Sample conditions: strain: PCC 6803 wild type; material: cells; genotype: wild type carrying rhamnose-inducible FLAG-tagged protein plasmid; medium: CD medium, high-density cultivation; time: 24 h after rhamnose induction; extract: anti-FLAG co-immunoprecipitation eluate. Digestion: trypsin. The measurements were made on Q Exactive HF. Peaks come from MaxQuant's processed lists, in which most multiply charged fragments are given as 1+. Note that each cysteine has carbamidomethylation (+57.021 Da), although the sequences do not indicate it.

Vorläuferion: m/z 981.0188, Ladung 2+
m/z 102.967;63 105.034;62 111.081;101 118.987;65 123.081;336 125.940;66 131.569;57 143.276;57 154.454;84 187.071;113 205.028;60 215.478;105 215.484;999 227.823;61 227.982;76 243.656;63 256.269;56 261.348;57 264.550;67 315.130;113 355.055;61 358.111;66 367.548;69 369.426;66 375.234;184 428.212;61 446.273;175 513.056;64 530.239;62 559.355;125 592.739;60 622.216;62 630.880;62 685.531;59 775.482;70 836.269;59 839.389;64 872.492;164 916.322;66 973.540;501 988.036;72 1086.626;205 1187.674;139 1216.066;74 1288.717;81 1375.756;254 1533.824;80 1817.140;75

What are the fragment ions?
375.234 (y3+ +SLR), 446.273 (y4+ +A), 559.355 (y5+ +L), 872.492 (y8+ +NAQ), 973.540 (y9+ +T), 1086.626 (y10+ +L), 1187.674 (y11+ +T), 1288.717 (y12+ +T), 1375.756 (y13+ +S), 1533.824 (y15+ +GT), 187.071 (b2+ +DA), 428.212 (b5+ +LGA)

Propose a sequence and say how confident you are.
DALGAGTSTTLTNAQLASLR
Conf.: secure
Lower-ranked matches: none found

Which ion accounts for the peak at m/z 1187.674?
At m/z 1187.674: y11+, corresponding to the last 11 residues (TLTNAQLASLR), charge 1+.